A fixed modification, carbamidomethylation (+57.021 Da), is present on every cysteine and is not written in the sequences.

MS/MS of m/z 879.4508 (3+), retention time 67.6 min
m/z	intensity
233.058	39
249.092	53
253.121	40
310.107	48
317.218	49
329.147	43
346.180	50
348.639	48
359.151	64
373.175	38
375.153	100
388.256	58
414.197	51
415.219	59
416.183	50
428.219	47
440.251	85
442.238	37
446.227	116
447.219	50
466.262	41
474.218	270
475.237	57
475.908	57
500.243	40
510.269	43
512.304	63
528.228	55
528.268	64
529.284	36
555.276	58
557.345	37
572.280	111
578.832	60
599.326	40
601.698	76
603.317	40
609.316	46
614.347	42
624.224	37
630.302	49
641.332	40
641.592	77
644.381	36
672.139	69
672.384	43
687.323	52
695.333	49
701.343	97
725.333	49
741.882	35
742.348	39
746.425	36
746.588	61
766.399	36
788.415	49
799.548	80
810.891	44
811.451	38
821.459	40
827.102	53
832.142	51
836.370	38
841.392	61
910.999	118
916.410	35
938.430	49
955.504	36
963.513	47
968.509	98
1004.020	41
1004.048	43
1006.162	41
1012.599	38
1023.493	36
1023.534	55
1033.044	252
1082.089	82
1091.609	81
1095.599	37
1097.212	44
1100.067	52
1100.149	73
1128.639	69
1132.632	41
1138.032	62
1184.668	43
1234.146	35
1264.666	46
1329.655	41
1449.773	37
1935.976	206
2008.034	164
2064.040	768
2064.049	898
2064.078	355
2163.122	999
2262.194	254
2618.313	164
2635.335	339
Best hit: TGSEVVGADATSIEDLEKLFDAAVAK
Certainty: 90%
Mods: none
Molecular formula: C114H186N28O43
Precursor error: +2.9 ppm
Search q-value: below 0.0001
Source protein: Enoyl-[acyl-carrier-protein] reductase [NADH] (D1631_10210, A0A3M7LEK4)
Organism: Chryseobacterium nematophagum
Neutral mass: 2635.331 Da
Fragment matches: 317.218 [y3], 388.256 [y4], 1091.609 [y10], 910.999 [y17^2], 1935.976 [y18], 968.509 [y18^2], 1004.020 [y19^2], 2064.049 [y20], 2163.122 [y21], 2262.194 [y22], 375.153 [b4], 474.218 [b5], 630.302 [b7], 701.343 [b8], 1023.534 [y20-18^2], 555.276 [b6-18], 1023.493 [b20-17^2], 446.227 [a5], 373.175 [GSEV internal], 415.219 [SEVV internal]

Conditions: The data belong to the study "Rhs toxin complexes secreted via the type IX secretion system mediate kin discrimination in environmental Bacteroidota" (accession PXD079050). The sample under study is from Chryseobacterium nematophagum. Recorded for this sample: material: culture supernatant (secreted proteins); time: overnight culture; extract: TCA precipitation. For digestion, trypsin was used. Which instrument? timsTOF HT.